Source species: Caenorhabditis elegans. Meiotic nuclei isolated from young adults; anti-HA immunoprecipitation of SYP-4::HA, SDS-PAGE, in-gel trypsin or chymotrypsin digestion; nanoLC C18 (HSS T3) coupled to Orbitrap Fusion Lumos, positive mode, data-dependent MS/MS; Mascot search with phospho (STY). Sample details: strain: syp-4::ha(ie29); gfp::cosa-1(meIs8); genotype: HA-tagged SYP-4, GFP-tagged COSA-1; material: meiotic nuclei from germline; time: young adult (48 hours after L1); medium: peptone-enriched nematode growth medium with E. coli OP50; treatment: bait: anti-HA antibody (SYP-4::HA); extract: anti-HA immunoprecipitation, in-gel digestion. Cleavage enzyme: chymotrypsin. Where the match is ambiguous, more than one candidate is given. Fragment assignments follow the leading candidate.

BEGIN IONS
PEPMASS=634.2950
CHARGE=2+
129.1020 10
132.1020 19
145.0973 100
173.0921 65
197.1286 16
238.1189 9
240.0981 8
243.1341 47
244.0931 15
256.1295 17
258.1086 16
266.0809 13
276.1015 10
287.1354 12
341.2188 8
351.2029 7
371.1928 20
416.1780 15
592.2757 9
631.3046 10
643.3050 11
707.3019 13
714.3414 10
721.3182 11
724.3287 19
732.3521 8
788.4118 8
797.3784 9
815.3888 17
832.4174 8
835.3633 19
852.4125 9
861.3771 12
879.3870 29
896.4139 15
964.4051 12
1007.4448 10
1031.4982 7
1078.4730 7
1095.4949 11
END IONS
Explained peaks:
132.1020	y1 +L
852.4125	y7
1095.4949	y9 +NE
173.0921	b2 +TA
287.1354	b3 +N
416.1780	b4 +E
631.3046	b6 +KS
732.3521	b7 +T
879.3870	b8 +M(ox)
1007.4448	b9 +Q
243.1341	y2-18
371.1928	y3-18
788.4118	y7-64
1031.4982	y9-64
1078.4730	y9-17
714.3414	b7-18
815.3888	b8-64
861.3771	b8-18
145.0973	a2
240.0981	int(QE-18)
244.0931	int(NE)
258.1086	int(QE)
276.1015	int(M(ox)Q)
Proposed peptide: TANEKSTM(ox)QEL
Certainty: secure, 99%
Competing matches: n/a
Mods: oxidation on M8
Mass error: -0.6 ppm
Bonds covered: 8 of 10
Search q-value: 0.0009
Protein match: Keratin, type I cytoskeletal 9 (KRT9, P35527)